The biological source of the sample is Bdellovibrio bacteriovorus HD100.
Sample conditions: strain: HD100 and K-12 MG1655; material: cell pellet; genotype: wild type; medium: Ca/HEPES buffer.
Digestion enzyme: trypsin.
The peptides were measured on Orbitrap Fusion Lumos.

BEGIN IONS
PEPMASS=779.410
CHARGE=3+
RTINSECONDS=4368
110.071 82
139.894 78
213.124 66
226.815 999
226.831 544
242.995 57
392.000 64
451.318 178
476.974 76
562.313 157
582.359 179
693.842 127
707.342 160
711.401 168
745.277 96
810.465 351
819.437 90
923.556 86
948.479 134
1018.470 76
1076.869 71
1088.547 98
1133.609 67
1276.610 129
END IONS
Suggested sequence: [TMTpro]-AADAWEVDNHLVEMK[TMTpro]
Match probability: 99%
Formula: C91[13C]14H164N22[15N]4O31S; Calculated monoisotopic mass: 2335.2128 Da; Matched intensity: 41%; Cleavages seen: 9 of 14; From protein: Ribosomal large subunit pseudouridine synthase C (rluC, Q6MM51); Protein's organism: Bdellovibrio bacteriovorus; Neutral mass: 2335.208 Da; Order not fixed by the main ion series: A1-D3, A4-W5, V7-N9
Annotated peaks: imm. H at 110.071 | y1 at 451.318 | b3 at 562.313 | y2 at 582.359 | b10 2+ at 707.342 | y3 at 711.401 | y4 at 810.465 | b5 at 819.437 | y5 at 923.556 | b6 at 948.479 | b9 at 1276.610